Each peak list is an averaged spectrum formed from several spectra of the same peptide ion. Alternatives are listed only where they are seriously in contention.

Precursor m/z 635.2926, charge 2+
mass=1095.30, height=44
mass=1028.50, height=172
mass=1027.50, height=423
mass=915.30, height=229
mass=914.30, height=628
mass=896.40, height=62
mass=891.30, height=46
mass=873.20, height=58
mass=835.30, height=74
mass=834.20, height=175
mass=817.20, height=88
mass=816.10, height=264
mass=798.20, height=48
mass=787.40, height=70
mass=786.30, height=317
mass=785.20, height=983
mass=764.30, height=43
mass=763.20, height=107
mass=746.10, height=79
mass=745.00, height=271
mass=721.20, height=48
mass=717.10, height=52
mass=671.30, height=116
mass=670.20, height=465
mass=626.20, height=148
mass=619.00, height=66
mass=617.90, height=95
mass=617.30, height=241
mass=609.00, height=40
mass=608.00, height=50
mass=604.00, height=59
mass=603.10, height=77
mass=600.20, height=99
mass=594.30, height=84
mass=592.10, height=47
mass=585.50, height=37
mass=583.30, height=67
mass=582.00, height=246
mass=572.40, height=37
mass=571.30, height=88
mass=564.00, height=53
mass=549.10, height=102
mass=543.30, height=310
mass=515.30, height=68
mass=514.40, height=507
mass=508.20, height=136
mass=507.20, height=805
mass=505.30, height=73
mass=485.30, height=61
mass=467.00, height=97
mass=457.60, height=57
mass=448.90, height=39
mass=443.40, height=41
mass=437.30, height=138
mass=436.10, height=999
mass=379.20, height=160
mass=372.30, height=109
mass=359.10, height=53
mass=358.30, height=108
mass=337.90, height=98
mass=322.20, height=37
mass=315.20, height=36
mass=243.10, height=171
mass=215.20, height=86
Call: EILEDYAGGM[+15.9949]R [0.99]
Order not shown by the fragments: E1-I2
Identified fragments: a(2) = 215.20; b(2) = 243.10; y(2) = 322.20; y(3) = 379.20; y(4) = 436.10; y(4) iso1 = 437.30; y(8)^2+ = 457.60; b(4) = 485.30; y(5) = 507.20; y(5) iso1 = 508.20; y(9)^2+ = 514.40; b(5) = 600.20; prec-H2O^2+ = 626.20; y(6) = 670.20; y(6) iso1 = 671.30; b(6) = 763.20; b(6) iso1 = 764.30; y(7) = 785.20; y(7) iso1 = 786.30; b(7) = 834.20; b(7) iso1 = 835.30; b(8) = 891.30; y(8)-H2O = 896.40; y(8) = 914.30; y(8) iso1 = 915.30; y(9) = 1027.50; y(9) iso1 = 1028.50; b(10) = 1095.30

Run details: Sample: Escherichia coli. Acquired with CID fragmentation. Fragment tolerance: 0.5 m/z.